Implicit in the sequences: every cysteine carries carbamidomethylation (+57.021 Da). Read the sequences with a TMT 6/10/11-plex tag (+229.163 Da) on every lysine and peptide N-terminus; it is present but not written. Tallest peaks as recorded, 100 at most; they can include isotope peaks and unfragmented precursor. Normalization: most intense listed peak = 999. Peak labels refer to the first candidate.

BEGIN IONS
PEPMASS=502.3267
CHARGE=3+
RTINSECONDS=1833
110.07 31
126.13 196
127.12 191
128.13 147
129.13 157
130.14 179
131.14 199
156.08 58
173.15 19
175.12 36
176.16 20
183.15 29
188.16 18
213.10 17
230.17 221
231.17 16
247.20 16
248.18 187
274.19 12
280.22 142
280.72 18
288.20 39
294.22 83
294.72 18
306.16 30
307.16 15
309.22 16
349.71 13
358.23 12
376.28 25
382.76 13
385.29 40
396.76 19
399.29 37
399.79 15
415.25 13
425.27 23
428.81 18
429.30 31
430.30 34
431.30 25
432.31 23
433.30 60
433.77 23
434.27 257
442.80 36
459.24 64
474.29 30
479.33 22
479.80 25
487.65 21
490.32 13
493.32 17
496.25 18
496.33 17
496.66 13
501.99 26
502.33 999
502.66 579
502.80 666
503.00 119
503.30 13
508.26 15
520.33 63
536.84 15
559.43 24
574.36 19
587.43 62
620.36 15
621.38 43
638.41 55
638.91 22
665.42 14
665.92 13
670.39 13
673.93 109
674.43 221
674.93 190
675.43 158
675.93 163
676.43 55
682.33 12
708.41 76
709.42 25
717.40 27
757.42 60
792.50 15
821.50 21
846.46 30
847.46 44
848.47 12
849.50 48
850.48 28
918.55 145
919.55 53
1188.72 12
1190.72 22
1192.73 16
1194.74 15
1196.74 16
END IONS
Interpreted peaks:
502.33  p+++
502.66  p+++ M+1
230.17  cleaved tag
131.14  reporter ion
126.13  reporter ion
127.12  reporter ion
130.14  reporter ion
129.13  reporter ion
128.13  reporter ion
918.55  y7
503.00  p+++ M+2
294.22  b1++
708.41  y5
520.33  y3
587.43  b1
433.30  y2
919.55  y7 M+1
621.38  y4
399.29  b3++
442.80  b4++
376.28  y1
709.42  y5 M+1
559.43  a1
821.50  y6
294.72  b1++ M+1
496.33  p-H2O+++
493.32  b5++
231.17  cleaved tag M+1
399.79  b3++ M+1
536.84  b6++
496.66  p-H2O+++ M+1
What it could be:
1. KPLSTSGK [confident, 99%]
Molecular formula: C59[13C]12H124N13[15N]3O18
Precursor mass error: -0.7 ppm
Bond coverage: 7 of 7
Source protein: Bromodomain-containing protein 3 (Brd3, Q8K2F0)
Residues: 644-651
Residues the ladder does not order: none

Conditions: Organisms in this study: Homo sapiens and Mus musculus. Recorded for this sample: method: TMT isobaric labelling, high pH reversed-phase fractionation, nanoLC-MS/MS DDA; fraction: fraction 7. Digestion of the proteins employed trypsin. The method of fragmentation was HCD.